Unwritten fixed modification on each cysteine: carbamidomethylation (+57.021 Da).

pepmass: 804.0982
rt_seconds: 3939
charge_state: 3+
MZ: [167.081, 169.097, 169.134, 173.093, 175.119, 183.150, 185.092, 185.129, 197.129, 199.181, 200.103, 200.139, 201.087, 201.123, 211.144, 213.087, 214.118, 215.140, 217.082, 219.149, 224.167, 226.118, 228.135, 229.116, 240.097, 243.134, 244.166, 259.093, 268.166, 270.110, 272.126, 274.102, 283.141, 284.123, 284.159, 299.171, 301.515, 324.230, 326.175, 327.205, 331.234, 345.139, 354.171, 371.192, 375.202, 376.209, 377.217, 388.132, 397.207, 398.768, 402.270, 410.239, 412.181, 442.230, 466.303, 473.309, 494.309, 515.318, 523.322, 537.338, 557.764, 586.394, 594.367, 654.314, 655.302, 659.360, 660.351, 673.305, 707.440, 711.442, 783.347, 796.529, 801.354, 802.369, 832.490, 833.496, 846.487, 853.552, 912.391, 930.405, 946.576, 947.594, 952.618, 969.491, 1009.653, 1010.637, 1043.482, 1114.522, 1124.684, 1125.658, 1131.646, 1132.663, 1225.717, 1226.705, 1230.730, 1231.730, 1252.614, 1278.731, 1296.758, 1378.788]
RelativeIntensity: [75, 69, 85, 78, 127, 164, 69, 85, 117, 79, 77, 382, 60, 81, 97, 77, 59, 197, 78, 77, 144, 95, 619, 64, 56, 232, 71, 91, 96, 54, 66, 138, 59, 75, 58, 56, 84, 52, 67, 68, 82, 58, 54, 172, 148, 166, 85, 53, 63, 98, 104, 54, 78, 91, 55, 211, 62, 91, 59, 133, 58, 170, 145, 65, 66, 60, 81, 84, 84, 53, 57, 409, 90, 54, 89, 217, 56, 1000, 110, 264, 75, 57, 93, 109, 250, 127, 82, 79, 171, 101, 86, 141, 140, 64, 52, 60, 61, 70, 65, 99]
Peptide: IEQATEEELAATDGVGPIIAAALK
P(correct): 99%
Alternative assignments: none found
Modified residues: none
Share of listed intensity explained: 43%
Bonds covered: 16 of 23
Ion assignments: 853.552 (y9) | 796.529 (y8) | 930.405 (b8) | 1009.653 (y11) | 243.134 (b2) | 473.309 (y5) | 215.140 (a2) | 371.192 (b3) | 586.394 (y6) | 1225.717 (y13) | 274.102 (internal TDG) | 537.338 (internal PIIAAA) | 912.391 (b8-H2O) | 402.270 (y4) | 398.768 (y8²⁺) | 268.166 (internal GPI) | 952.618 (y10) | 442.230 (b4) | 801.354 (b7) | 1043.482 (b9) | 331.234 (y3) | 1114.522 (b10) | 1278.731 (y14-H2O) | 327.205 (internal IAAA) | 272.126 (internal DGV) | 654.314 (b6-H2O) | 1296.758 (y14) | 214.118 (internal GVG) | 345.139 (internal ATDG) | 783.347 (b7-H2O) | 466.303 (internal PIIAA) | 354.171 (b3-NH3) | 388.132 (internal EEE) | 324.230 (internal PII)

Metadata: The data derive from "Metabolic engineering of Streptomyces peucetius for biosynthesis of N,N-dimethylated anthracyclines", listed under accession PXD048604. Source species: Streptomyces peucetius subsp. caesius. enzyme=trypsin. Fragment spectra were generated by HCD and measured on Q Exactive HF.